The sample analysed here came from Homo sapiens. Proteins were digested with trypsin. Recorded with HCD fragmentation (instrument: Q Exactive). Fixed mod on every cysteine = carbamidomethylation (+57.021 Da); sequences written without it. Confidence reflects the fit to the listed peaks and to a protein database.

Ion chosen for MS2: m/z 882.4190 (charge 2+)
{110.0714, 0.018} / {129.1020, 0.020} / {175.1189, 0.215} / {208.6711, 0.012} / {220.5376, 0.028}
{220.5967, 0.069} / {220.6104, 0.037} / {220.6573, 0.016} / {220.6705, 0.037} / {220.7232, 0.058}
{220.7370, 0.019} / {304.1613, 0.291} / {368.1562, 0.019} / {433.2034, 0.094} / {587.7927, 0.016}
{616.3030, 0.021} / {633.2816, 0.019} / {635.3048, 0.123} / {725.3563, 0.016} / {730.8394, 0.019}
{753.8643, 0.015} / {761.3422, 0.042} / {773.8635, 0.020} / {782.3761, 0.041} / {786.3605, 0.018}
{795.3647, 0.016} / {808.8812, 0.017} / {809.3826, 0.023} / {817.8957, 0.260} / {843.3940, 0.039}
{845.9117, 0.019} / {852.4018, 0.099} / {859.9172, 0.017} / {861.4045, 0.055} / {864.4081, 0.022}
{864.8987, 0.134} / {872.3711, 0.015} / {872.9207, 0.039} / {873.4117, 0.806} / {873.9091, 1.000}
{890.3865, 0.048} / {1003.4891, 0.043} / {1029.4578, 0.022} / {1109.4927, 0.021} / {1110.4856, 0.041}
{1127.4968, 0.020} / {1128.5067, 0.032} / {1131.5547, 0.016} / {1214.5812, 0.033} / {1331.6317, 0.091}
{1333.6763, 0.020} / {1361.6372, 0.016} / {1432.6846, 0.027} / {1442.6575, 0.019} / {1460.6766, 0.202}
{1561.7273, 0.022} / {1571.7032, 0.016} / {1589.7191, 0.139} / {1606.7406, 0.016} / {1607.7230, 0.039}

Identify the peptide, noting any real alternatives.
EAGGAFGKREQAEEER, secure, 99%

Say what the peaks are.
[(175.1189, "y1"), (304.1613, "y2"), (368.1562, "b5-H2O"), (433.2034, "y3"), (587.7927, "y9++"), (616.3030, "y10++"), (633.2816, "y5"), (725.3563, "y12++"), (730.8394, "b14++"), (753.8643, "y13++"), (761.3422, "y6"), (773.8635, "y14-NH3++"), (782.3761, "y14++"), (786.3605, "b15-H2O++"), (795.3647, "b15++"), (809.3826, "y15-NH3++"), (817.8957, "y15++"), (872.3711, "y7-H2O"), (873.4117, "parent-H2O++"), (873.9091, "parent-NH3++"), (890.3865, "y7"), (1003.4891, "b10"), (1029.4578, "y8-NH3"), (1131.5547, "b11"), (1214.5812, "y10-NH3"), (1331.6317, "b13"), (1361.6372, "y11-NH3"), (1432.6846, "y12-NH3"), (1442.6575, "b14-H2O"), (1460.6766, "b14"), (1561.7273, "a15"), (1571.7032, "b15-H2O"), (1589.7191, "b15")]

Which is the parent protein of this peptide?
ATPase inhibitor, mitochondrial (ATP5IF1, Q9UII2), residues 42 to 57.

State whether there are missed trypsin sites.
n = 2; after K8 and R9.